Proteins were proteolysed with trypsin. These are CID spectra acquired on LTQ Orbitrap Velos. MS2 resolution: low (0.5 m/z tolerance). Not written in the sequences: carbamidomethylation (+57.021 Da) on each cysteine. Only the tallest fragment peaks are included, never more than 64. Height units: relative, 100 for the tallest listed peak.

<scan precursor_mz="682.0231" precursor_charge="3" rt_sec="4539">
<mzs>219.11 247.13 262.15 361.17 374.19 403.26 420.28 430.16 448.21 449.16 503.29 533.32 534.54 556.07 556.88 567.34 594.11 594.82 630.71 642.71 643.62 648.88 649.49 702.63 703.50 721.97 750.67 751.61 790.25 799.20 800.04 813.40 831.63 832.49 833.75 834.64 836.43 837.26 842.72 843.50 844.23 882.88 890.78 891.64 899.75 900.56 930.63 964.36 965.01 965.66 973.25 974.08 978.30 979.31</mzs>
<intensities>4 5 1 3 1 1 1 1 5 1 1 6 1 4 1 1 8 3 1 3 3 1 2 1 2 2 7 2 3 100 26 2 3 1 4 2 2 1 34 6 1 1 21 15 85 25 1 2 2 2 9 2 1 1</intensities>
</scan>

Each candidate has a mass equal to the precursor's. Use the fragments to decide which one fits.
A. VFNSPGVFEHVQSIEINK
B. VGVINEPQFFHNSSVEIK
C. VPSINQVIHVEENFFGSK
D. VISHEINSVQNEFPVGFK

VFNSPGVFEHVQSIEINK, candidate A.

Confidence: firm, 99%
Fragment annotation: y6 703.50, y12 2+ 721.97, y13 2+ 750.67, y14 2+ 799.20, y15 2+ 842.72, y16 2+ 899.75, y17 2+ 973.25, b2 247.13, b3 361.17, b4 448.21, y16-H2O 3+ 594.11, a2 219.11, y16-H2O 2+ or y16-NH3 2+ 890.78, b4 M+1 449.16